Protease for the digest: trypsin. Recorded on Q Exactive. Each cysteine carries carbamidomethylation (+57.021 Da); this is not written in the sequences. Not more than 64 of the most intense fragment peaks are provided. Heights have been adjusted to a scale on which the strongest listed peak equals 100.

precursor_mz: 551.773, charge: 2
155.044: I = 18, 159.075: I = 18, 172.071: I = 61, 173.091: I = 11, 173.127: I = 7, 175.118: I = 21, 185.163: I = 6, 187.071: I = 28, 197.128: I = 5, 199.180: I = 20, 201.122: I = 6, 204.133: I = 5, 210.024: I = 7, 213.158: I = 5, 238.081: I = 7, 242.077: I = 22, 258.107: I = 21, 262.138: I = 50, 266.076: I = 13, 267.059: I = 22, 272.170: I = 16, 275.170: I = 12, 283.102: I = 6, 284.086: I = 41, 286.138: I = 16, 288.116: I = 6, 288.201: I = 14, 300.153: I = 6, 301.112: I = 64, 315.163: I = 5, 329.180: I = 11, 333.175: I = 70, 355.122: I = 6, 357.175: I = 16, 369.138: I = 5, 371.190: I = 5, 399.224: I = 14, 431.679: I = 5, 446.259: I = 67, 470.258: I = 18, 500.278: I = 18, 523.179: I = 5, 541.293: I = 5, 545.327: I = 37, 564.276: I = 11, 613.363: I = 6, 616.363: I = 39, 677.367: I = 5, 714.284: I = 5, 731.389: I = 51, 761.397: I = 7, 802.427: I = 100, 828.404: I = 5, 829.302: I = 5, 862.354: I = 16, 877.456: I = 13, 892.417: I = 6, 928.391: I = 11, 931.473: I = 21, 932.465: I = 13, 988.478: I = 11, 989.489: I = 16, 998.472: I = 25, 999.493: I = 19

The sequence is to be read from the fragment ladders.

At charge 2+, a precursor m/z of 551.773 gives a neutral mass of 1101.531 Da.

y ladder, starting at 19.018 for water plus a proton, read from the C-terminus:
y2 262.138: +243.120 = perhaps D + K, or G + W, or R + S (order unknown)
y3 333.175: +71.037 = A
y4 446.259: +113.084 = L/I
y5 545.327: +99.068 = V
y6 616.363: +71.036 = A
y7 731.389: +115.026 = D
y8 802.427: +71.038 = A
y9 931.473: +129.046 = E
Subtract the last y ion from the whole peptide (MH+): 171.07 = perhaps G + N (order unknown)

b series, N-terminal residue first, counted from a proton (1.007):
b2 172.071: +171.064 = perhaps G + N (order unknown)
b3 301.112: +129.041 = E

From these steps alone: [171.064 Da]EADAVLA[243.120 Da]. Leu and Ile weigh the same, so both are written L.

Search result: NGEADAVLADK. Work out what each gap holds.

171.064: NG, 171.064 by calculation
243.120: DK, 243.122 by calculation
Its calculated mass is 1101.530 Da, and the precursor gives 1101.531.

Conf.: 99%
Annotation:
262.138  y2
333.175  y3
446.259  y4
545.327  y5
616.363  y6
731.389  y7
802.427  y8
931.473  y9
172.071  b2
301.112  b3
315.163  y3-18
155.044  b2-17
283.102  b3-18
284.086  b3-17
355.122  b4-17
159.075  GE-28 internal
185.163  VL-28 internal
187.071  GE internal
213.158  VL internal
258.107  GEA internal
286.138  DAV internal
300.153  LAD internal
357.175  ADAV internal
399.224  DAVL internal